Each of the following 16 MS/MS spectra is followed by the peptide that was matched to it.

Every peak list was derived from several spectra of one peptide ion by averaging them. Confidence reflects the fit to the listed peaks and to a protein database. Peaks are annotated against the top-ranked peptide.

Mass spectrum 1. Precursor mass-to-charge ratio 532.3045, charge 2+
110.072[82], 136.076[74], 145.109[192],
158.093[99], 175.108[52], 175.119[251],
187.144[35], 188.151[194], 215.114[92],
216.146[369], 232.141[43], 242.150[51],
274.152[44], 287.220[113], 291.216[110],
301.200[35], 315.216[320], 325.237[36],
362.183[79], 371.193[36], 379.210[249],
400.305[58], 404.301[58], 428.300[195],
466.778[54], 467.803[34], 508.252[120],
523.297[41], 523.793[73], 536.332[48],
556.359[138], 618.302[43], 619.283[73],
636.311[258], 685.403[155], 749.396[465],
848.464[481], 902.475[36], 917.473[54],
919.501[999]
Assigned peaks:
175.119 y1 +R
232.141 y2 +G
379.210 y3 +F
508.252 y4 +E
636.311 y5 +Q
749.396 y6 +L
848.464 y7 +V
216.146 b1 +(itraq4)-A
315.216 b2 +V
428.300 b3 +L
556.359 b4 +Q
685.403 b5 +E
158.093 y1-NH3
215.114 y2-NH3
362.183 y3-NH3
618.302 y5-H2O
619.283 y5-NH3
188.151 a1
287.220 a2
400.305 a3
523.297 p-H2O^2
523.793 p-NH3^2
242.150 internal-LQ
371.193 internal-LQE
145.109 tag ion
Suggested sequence: (itraq4)-AVLQEFGR
Confidence in the match: confident, 99%
Could also be: -
PTMs: an iTRAQ 4-plex tag on the N-terminus
Order taken from the database: none

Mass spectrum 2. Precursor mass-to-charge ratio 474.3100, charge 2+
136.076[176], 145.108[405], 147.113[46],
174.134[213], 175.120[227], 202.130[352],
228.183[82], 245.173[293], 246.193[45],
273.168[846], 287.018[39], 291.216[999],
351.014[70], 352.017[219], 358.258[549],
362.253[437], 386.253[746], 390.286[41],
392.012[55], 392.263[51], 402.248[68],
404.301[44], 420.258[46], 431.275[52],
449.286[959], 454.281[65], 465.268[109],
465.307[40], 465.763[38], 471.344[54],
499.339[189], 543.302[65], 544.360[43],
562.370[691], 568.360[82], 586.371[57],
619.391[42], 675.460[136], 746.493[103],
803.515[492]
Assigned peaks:
291.216 y1 +K(itraq4)
362.253 y2 +A
449.286 y3 +S
562.370 y4 +I
675.460 y5 +I
746.493 y6 +A
202.130 b1 +(itraq4)-G
273.168 b2 +A
386.253 b3 +I
499.339 b4 +I
586.371 b5 +S
431.275 y3-H2O
544.360 y4-H2O
568.360 b5-H2O
174.134 a1
245.173 a2
358.258 a3
471.344 a4
465.307 p-H2O^2
145.108 tag ion
Suggested sequence: (itraq4)-GAIISAK(itraq4)
Confidence in the match: confident, 99%
Could also be: -
PTMs: an iTRAQ 4-plex tag on the N-terminus and an iTRAQ 4-plex tag on K7
Order taken from the database: none

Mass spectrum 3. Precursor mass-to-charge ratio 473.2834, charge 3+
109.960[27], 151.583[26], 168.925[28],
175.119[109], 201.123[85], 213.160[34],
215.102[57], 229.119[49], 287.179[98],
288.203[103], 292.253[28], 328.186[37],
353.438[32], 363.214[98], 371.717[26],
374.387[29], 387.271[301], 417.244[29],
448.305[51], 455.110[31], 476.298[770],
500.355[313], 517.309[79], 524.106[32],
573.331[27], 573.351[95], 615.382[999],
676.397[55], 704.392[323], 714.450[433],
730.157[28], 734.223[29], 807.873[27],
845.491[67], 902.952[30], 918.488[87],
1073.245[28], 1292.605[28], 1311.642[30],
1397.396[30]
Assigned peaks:
175.119 y1 +R
288.203 y2 +L
387.271 y3 +V
500.355 y4 +I
615.382 y5 +D
714.450 y6 +V
845.491 y7 +M
363.214 b2 +(itraq4)-FA
476.298 b3 +L
573.351 b4 +P
704.392 b5 +M
918.488 b7 +VD
448.305 a3
676.397 a5
201.123 internal-DI-CO
213.160 internal-IV
215.102 internal-VD
229.119 internal-DI
328.186 internal-VDI
Suggested sequence: (itraq4)-FALPMVDIVLR
Confidence in the match: confident, 99%
Could also be: -
PTMs: an iTRAQ 4-plex tag on the N-terminus
Order taken from the database: F1-A2

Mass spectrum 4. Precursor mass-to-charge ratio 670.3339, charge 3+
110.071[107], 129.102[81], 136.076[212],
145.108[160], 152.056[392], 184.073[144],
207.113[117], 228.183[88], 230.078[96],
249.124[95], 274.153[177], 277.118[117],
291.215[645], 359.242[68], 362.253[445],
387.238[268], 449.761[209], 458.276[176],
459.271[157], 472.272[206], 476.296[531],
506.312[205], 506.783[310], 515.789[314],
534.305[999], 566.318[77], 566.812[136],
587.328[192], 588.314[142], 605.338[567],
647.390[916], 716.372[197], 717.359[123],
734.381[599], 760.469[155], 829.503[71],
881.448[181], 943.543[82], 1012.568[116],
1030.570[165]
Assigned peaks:
291.215 y1 +K(itraq4)
362.253 y2 +A
476.296 y3 +N
605.338 y4 +E
734.381 y5 +E
881.448 y6 +F
274.153 b1 +(itraq4)-E
387.238 b2 +I
534.305 b3 +F
647.390 b4 +I
760.469 b5 +I
459.271 y3-NH3
587.328 y4-H2O
588.314 y4-NH3
716.372 y5-H2O
717.359 y5-NH3
829.503 b6-H3PO4
943.543 b7-H3PO4
1030.570 b8-H3PO4
359.242 a2
506.312 a3
249.124 internal-FE-CO
277.118 internal-FE
145.108 tag ion
Suggested sequence: (itraq4)-EIFIIS(ph)NSFEENAK(itraq4)
Confidence in the match: fairly confident, 90%
Could also be: (itraq4)-EIFIISNS(ph)FEENAK(itraq4) - doubtful, 5%
PTMs: an iTRAQ 4-plex tag on the N-terminus, phosphorylation on S6 and an iTRAQ 4-plex tag on K14
Order taken from the database: S6-S8

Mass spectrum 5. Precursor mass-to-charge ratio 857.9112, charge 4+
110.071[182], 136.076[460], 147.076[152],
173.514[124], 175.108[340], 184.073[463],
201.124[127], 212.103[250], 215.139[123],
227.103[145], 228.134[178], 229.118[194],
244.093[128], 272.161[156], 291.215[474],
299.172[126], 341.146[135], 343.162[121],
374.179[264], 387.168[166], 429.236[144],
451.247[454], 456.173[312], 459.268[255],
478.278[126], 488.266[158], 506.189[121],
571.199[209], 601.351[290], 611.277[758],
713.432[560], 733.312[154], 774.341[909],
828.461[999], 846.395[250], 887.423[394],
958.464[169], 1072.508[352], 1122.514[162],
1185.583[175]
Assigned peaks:
291.215 y1 +K(itraq4)
451.247 y2 +C(cam)
611.277 y3 +C(cam)
774.341 y4 +Y
887.423 y5 +L
958.464 y6 +A
1072.508 y7 +N
1185.583 y8 +L
374.179 b2 +(itraq4)-DN
713.432 b5 +ILI
828.461 b6 +D
1122.514 y17-NH3^2
459.268 a3
201.124 internal-ID-CO
212.103 internal-PN
228.134 internal-NI
229.118 internal-ID
244.093 internal-NE
299.172 internal-LNA
341.146 internal-PNE
343.162 internal-DLN
456.173 internal-DPNE
506.189 internal-NDFE
136.076 immonium Y
Suggested sequence: (itraq4)-DNILIDPNEDLNDFENDLLNALYC(cam)C(cam)K(itraq4)
Confidence in the match: fairly confident, 90%
Could also be: -
PTMs: an iTRAQ 4-plex tag on the N-terminus, carbamidomethylation on C24, carbamidomethylation on C25 and an iTRAQ 4-plex tag on K26
Order taken from the database: D1-N2, P7-L18

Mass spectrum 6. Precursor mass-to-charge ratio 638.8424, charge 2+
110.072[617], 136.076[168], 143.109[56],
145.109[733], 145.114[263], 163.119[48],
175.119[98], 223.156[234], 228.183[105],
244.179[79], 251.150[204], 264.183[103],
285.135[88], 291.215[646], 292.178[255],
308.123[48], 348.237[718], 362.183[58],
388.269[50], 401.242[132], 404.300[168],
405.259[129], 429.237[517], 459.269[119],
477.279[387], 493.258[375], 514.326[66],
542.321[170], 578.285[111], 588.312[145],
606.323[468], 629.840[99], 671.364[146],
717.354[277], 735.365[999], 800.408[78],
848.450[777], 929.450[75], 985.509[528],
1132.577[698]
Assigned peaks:
291.215 y1 +K(itraq4)
348.237 y2 +G
477.279 y3 +E
606.323 y4 +E
735.365 y5 +E
848.450 y6 +I
985.509 y7 +H
493.258 y7^2
292.178 b1 +(itraq4)-F
429.237 b2 +H
542.321 b3 +I
671.364 b4 +E
800.408 b5 +E
929.450 b6 +E
459.269 y3-H2O
588.312 y4-H2O
717.354 y5-H2O
264.183 a1
401.242 a2
514.326 a3
629.840 p-H2O^2
223.156 internal-HI-CO
251.150 internal-HI
110.072 immonium H
145.109 tag ion
Suggested sequence: (itraq4)-FHIEEEGK(itraq4)
Confidence in the match: confident, 99%
Could also be: -
PTMs: an iTRAQ 4-plex tag on the N-terminus and an iTRAQ 4-plex tag on K8
Order taken from the database: none

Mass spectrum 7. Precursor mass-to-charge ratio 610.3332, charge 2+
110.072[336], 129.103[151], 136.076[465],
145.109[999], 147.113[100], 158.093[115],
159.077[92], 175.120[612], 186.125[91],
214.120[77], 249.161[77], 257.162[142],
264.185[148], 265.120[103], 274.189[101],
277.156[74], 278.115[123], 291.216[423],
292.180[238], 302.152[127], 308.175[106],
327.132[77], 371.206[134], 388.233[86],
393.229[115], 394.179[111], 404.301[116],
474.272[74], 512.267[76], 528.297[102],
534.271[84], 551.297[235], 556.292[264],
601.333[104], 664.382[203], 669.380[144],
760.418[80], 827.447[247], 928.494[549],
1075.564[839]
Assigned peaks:
175.120 y1 +R
274.189 y2 +V
388.233 y3 +N
551.297 y4 +Y
664.382 y5 +I
827.447 y6 +Y
928.494 y7 +T
292.180 b1 +(itraq4)-F
393.229 b2 +T
556.292 b3 +Y
669.380 b4 +I
158.093 y1-NH3
257.162 y2-NH3
371.206 y3-NH3
534.271 y4-NH3
264.185 a1
528.297 a3
601.333 p-H2O^2
186.125 internal-NV-CO
214.120 internal-NV
249.161 internal-YI-CO
265.120 internal-TY
277.156 internal-YI
278.115 internal-YN
136.076 immonium Y
145.109 tag ion
Suggested sequence: (itraq4)-FTYIYNVR
Confidence in the match: confident, 99%
Could also be: -
PTMs: an iTRAQ 4-plex tag on the N-terminus
Order taken from the database: none

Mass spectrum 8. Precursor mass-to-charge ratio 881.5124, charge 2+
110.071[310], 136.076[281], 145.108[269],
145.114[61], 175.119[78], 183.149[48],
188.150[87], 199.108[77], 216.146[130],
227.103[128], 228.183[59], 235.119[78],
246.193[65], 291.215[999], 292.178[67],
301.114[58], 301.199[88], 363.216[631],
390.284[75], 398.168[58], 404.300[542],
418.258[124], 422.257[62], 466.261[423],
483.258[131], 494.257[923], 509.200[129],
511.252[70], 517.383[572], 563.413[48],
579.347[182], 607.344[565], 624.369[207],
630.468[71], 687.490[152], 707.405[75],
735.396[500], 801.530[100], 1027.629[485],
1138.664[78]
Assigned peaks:
291.215 y1 +K(itraq4)
404.300 y2 +I
517.383 y3 +L
630.468 y4 +I
687.490 y5 +G
801.530 y6 +N
1027.629 y8 +PE
216.146 b1 +(itraq4)-A
363.216 b2 +F
494.257 b3 +M
607.344 b4 +L
735.396 b5 +Q
1138.664 y9-NH3
188.150 a1
466.261 a3
579.347 a4
707.405 a5
199.108 internal-PE-CO
227.103 internal-PE
301.114 internal-ENG
398.168 internal-PENG
511.252 internal-PENGI
145.108 tag ion
Suggested sequence: (itraq4)-AFMLQPENGILIK(itraq4)
Confidence in the match: confident, 99%
Could also be: -
PTMs: an iTRAQ 4-plex tag on the N-terminus and an iTRAQ 4-plex tag on K13
Order taken from the database: P6-E7

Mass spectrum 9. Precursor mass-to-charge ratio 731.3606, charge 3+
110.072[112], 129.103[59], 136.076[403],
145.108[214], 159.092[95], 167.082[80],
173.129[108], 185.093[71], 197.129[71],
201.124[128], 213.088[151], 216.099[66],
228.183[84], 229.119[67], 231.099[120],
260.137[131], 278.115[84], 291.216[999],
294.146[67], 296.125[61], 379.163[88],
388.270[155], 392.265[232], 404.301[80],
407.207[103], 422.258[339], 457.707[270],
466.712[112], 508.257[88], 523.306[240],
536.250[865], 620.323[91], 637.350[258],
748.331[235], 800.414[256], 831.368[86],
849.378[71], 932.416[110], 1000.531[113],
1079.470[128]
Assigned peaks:
291.216 y1 +K(itraq4)
422.258 y2 +M
523.306 y3 +T
637.350 y4 +N
800.414 y5 +Y
1000.531 y7 +SL
260.137 b1 +(itraq4)-D
407.207 b2 +F
536.250 b3 +E
748.331 b5 +PD
849.378 b6 +T
1079.470 b8 +TE
620.323 y4-NH3
831.368 b6-H2O
932.416 b7-H2O
508.257 a3
173.129 internal-IS-CO
185.093 internal-PD-CO
201.124 internal-IS
213.088 internal-PD
216.099 internal-NT
231.099 internal-TE
278.115 internal-YN
379.163 internal-YNT
136.076 immonium Y
145.108 tag ion
Suggested sequence: (itraq4)-DFEPDTTEISLYNTMK(itraq4)
Confidence in the match: confident, 99%
Could also be: -
PTMs: an iTRAQ 4-plex tag on the N-terminus and an iTRAQ 4-plex tag on K16
Order taken from the database: P4-D5, T7-E8, S10-L11

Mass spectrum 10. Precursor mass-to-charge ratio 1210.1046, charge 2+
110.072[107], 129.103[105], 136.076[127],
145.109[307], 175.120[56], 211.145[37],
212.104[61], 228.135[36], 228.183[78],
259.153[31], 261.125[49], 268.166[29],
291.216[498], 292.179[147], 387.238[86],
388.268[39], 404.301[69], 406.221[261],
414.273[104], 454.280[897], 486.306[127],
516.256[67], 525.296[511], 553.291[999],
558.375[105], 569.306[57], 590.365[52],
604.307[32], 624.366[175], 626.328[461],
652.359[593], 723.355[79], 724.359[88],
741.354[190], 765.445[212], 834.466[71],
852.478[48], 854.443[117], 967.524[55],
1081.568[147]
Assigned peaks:
291.216 y1 +K(itraq4)
454.280 y2 +Y
569.306 y3 +D
626.328 y4 +G
741.354 y5 +D
854.443 y6 +L
967.524 y7 +L
1081.568 y8 +N
292.179 b1 +(itraq4)-F
406.221 b2 +N
553.291 b3 +F
652.359 b4 +V
765.445 b5 +L
852.478 b6 +S
834.466 b6-H2O
525.296 a3
624.366 a4
228.135 internal-NL
136.076 immonium Y
145.109 tag ion
Suggested sequence: (itraq4)-FNFVLSQENDNLLDGDYK(itraq4)
Confidence in the match: confident, 99%
Could also be: -
PTMs: an iTRAQ 4-plex tag on the N-terminus and an iTRAQ 4-plex tag on K18
Order taken from the database: Q7-D10

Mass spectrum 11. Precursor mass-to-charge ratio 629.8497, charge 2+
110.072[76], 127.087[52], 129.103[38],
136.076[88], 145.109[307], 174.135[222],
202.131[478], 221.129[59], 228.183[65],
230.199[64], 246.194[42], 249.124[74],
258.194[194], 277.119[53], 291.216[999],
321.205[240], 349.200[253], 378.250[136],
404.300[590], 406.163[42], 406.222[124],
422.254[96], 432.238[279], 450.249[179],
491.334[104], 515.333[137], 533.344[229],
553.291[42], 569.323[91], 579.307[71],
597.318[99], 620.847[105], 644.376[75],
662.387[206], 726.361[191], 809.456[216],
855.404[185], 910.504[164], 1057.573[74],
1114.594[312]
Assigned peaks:
291.216 y1 +K(itraq4)
404.300 y2 +L
533.344 y3 +E
662.387 y4 +E
809.456 y5 +F
910.504 y6 +T
1057.573 y7 +F
202.131 b1 +(itraq4)-G
349.200 b2 +F
450.249 b3 +T
597.318 b4 +F
726.361 b5 +E
855.404 b6 +E
515.333 y3-H2O
644.376 y4-H2O
432.238 b3-H2O
579.307 b4-H2O
174.135 a1
321.205 a2
422.254 a3
569.323 a4
620.847 p-H2O^2
221.129 internal-FT-CO
249.124 internal-FT
277.119 internal-FE
406.163 internal-FEE
145.109 tag ion
Suggested sequence: (itraq4)-GFTFEELK(itraq4)
Confidence in the match: confident, 99%
Could also be: -
PTMs: an iTRAQ 4-plex tag on the N-terminus and an iTRAQ 4-plex tag on K8
Order taken from the database: none

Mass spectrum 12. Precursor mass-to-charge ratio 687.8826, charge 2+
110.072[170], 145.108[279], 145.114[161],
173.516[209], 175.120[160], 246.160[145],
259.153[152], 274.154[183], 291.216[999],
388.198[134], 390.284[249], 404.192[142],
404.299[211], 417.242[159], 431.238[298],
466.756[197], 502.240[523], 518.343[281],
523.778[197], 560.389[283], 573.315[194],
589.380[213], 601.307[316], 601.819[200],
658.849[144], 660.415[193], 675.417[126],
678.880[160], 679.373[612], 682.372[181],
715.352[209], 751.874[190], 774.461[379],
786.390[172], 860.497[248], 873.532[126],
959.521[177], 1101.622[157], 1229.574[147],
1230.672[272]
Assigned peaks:
291.216 y1 +K(itraq4)
404.299 y2 +L
518.343 y3 +N
589.380 y4 +A
660.415 y5 +A
774.461 y6 +N
873.532 y7 +V
1101.622 y9 +NN
274.154 b1 +(itraq4)-E
388.198 b2 +N
502.240 b3 +N
601.307 b4 +V
715.352 b5 +N
786.390 b6 +A
246.160 a1
573.315 a4
678.880 p-H2O^2
679.373 p-NH3^2
145.108 tag ion
Suggested sequence: (itraq4)-ENNVNAANLK(itraq4)
Confidence in the match: confident, 99%
Could also be: -
PTMs: an iTRAQ 4-plex tag on the N-terminus and an iTRAQ 4-plex tag on K10
Order taken from the database: none

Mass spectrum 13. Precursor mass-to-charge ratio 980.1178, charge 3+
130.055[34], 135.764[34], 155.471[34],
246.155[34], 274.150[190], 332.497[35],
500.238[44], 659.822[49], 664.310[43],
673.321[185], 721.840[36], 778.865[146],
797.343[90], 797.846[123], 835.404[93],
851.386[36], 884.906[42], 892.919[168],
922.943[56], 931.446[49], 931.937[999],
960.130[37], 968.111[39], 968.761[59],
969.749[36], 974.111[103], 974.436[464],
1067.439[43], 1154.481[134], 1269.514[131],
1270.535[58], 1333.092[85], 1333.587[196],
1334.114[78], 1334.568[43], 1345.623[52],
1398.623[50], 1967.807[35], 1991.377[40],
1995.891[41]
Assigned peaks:
851.386 y8
1067.439 y10 +SE
1154.481 y11 +S
1269.514 y12 +D
797.343 y15^2 +PNL
1333.092 y23^2
274.150 b1 +(itraq4)-E
500.238 b3 +PE
1345.623 b9
673.321 b9^2
721.840 b10^2 +P
778.865 b11^2 +N
835.404 b12^2 +L
892.919 b13^2 +D
664.310 b9-H2O^2
246.155 a1
974.111 p-H2O^3
974.436 p-NH3^3
797.846 y15^2+i
1270.535 y12+i
1333.587 y23^2+i
Suggested sequence: (itraq4)-EPEEK(itraq4)ENSNPNLDSSENSSESATR
Confidence in the match: fairly confident, 90%
Could also be: -
PTMs: an iTRAQ 4-plex tag on the N-terminus and an iTRAQ 4-plex tag on K5
Order taken from the database: P2-E3, E4-N9, S15-E16, N17-R24

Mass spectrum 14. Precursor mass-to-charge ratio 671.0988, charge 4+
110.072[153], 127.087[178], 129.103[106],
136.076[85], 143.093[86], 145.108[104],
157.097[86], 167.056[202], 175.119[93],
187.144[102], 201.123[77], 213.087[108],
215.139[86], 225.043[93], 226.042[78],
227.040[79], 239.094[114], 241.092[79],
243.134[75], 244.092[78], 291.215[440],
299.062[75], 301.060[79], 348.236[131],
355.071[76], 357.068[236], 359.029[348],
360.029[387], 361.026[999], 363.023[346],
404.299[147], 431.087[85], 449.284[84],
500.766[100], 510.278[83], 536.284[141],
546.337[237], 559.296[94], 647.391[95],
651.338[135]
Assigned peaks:
291.215 y1 +K(itraq4)
348.236 y2 +G
449.284 y3 +T
546.337 y4 +P
647.391 y5 +T
510.278 b3 +(itraq4)-DIH
500.766 b7^2
536.284 b8^2 +A
651.338 b10-H2O^2
110.072 immonium H
145.108 tag ion
Suggested sequence: (itraq4)-DIHFTLEAFTIENDLMTPTGK(itraq4)
Confidence in the match: fairly confident, 90%
Could also be: -
PTMs: an iTRAQ 4-plex tag on the N-terminus and an iTRAQ 4-plex tag on K21
Order taken from the database: D1-H3, F4-E7, F9-M16

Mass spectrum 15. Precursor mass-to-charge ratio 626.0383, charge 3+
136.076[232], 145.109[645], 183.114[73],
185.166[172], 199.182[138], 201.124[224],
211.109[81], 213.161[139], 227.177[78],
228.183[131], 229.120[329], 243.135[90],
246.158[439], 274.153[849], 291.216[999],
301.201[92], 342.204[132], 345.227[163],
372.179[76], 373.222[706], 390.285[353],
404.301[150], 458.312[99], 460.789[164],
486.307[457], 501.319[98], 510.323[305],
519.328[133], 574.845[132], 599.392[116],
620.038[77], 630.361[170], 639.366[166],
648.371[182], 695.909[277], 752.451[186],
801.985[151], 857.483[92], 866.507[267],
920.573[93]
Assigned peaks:
291.216 y1 +K(itraq4)
390.285 y2 +V
519.328 y3 +E
648.371 y4 +E
920.573 y5 +K(itraq4)
460.789 y5^2
510.323 y6^2 +V
574.845 y7^2 +E
639.366 y8^2 +E
695.909 y9^2 +I
752.451 y10^2 +I
801.985 y11^2 +V
274.153 b1 +(itraq4)-E
373.222 b2 +V
486.307 b3 +I
599.392 b4 +I
857.483 b6 +EE
501.319 y3-H2O
630.361 y4-H2O
246.158 a1
345.227 a2
458.312 a3
620.038 p-H2O^3
185.166 internal-VI-CO
199.182 internal-II-CO
201.124 internal-EV-CO
211.109 internal-EV-H2O
213.161 internal-VI
227.177 internal-II
229.120 internal-EV
243.135 internal-IE
372.179 internal-IEE
145.109 tag ion
Suggested sequence: (itraq4)-EVIIEEVK(itraq4)EEVK(itraq4)
Confidence in the match: confident, 99%
Could also be: -
PTMs: an iTRAQ 4-plex tag on the N-terminus, an iTRAQ 4-plex tag on K8 and an iTRAQ 4-plex tag on K12
Order taken from the database: none

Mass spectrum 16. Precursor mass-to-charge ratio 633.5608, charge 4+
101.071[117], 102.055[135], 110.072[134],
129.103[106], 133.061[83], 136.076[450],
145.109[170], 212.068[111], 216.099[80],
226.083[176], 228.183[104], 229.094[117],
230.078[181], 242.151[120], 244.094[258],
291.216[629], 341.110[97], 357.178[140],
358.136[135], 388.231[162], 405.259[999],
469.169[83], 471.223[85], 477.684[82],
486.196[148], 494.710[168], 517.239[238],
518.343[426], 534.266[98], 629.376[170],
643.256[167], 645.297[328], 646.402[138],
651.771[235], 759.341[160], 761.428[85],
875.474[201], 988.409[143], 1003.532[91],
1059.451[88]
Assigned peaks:
291.216 y1 +K(itraq4)
405.259 y2 +N
518.343 y3 +I
646.402 y4 +Q
761.428 y5 +D
875.474 y6 +N
1003.532 y7 +Q
517.239 b3 +(itraq4)-ENE
645.297 b4 +Q
759.341 b5 +N
988.409 b7 +ND
1059.451 b8 +A
388.231 y2-NH3
629.376 y4-NH3
216.099 internal-NE-CO
226.083 internal-NE-H2O
229.094 internal-NN
230.078 internal-ND
242.151 internal-LQ
244.094 internal-NE
357.178 internal-NEI
358.136 internal-QND
471.223 internal-LQND
486.196 internal-NEQN
101.071 immonium Q
102.055 immonium E
145.109 tag ion
Suggested sequence: (itraq4)-ENEQNNDANEILQNDQINK(itraq4)
Confidence in the match: confident, 99%
Could also be: -
PTMs: an iTRAQ 4-plex tag on the N-terminus and an iTRAQ 4-plex tag on K19
Order taken from the database: E1-E3, N6-D7, N9-L12

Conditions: Material from Plasmodium falciparum was analysed. Fragmented by HCD.